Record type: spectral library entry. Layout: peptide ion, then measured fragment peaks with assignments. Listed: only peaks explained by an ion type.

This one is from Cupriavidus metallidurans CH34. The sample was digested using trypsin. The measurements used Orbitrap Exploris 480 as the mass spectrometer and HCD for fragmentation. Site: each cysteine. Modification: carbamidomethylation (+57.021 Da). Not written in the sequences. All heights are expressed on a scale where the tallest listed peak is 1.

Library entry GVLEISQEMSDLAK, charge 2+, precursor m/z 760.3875
1363.672   0.08 [y12] / 1250.592   0.23 [y11] / 1232.583   0.07 [y11-H2O] /
1121.549   0.47 [y10] / 1008.466   1.00 [y9] / 990.456   0.06 [y9-H2O] /
921.430   0.15 [y8] / 904.406   0.14 [y8-NH3] / 793.375   0.25 [y7] /
664.333   0.29 [y6] / 533.293   0.22 [y5] / 476.179   0.06 [int. SQEM] /
446.263   0.10 [y4] / 399.224   0.33 [b4] / 381.211   0.04 [b4-H2O] /
371.229   0.17 [a4] / 356.218   0.05 [int. LEI] / 345.141   0.14 [int. SQE] /
334.107   0.04 [int. MSD] / 331.235   0.14 [y3] / 270.181   0.60 [b3] /
258.108   0.05 [int. QE] / 243.134   0.76 [int. LE] / 218.150   0.18 [y2] /
216.098   0.20 [int. SQ] / 215.139   0.32 [int. LE-CO] / 201.123   0.04 [y2-NH3] /
157.097   0.34 [b2]
Confidence in the match: 99%

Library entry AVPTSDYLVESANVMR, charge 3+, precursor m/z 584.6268
1018.537   0.13 [y9] / 905.450   0.42 [y8] / 806.381   1.00 [y7] /
788.368   0.20 [y7-H2O] / 590.310   0.26 [y5] / 564.229   0.37 [int. PTSDY] /
519.271   0.30 [y4] / 401.165   0.56 [int. PTSD] / 306.159   0.17 [y2] /
175.119   0.42 [y1] / 171.113   0.47 [b2]
Confidence in the match: 99%